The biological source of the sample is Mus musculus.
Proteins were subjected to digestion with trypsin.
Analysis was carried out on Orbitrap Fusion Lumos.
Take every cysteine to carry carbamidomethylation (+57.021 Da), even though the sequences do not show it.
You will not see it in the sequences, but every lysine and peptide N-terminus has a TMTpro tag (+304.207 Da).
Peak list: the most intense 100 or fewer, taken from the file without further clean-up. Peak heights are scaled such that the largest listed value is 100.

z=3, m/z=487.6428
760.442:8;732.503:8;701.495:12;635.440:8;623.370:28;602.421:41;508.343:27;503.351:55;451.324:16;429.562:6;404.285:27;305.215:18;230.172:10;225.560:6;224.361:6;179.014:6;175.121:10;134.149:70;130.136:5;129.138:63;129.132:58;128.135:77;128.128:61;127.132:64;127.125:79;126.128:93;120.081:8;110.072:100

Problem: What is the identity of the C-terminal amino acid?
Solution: Lysine, K.

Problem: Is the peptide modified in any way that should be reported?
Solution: No modifications to list.

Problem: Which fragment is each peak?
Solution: 451.324 -> y1+ +K, 508.343 -> y2+ +G, 623.370 -> y3+ +D, 760.442 -> y4+ +H, 404.285 -> b1+ +V, 503.351 -> b2+ +V, 602.421 -> b3+ +V, 701.495 -> b4+ +V, 110.072 -> Imm-H, 305.215 -> intact tag, 126.128 -> reporter ion, 127.125 -> reporter ion, 127.132 -> reporter ion, 128.128 -> reporter ion, 128.135 -> reporter ion, 129.132 -> reporter ion, 129.138 -> reporter ion, 130.136 -> reporter ion, 134.149 -> reporter ion

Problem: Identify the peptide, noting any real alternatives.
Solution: {"VVVVHDGK": "99%"}

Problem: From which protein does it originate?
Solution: E3 ubiquitin-protein ligase NHLRC1 (Nhlrc1, Q8BR37), residues 143 to 150.

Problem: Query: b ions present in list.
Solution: b1, b2, b3 and b4.

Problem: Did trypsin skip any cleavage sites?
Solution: It has none.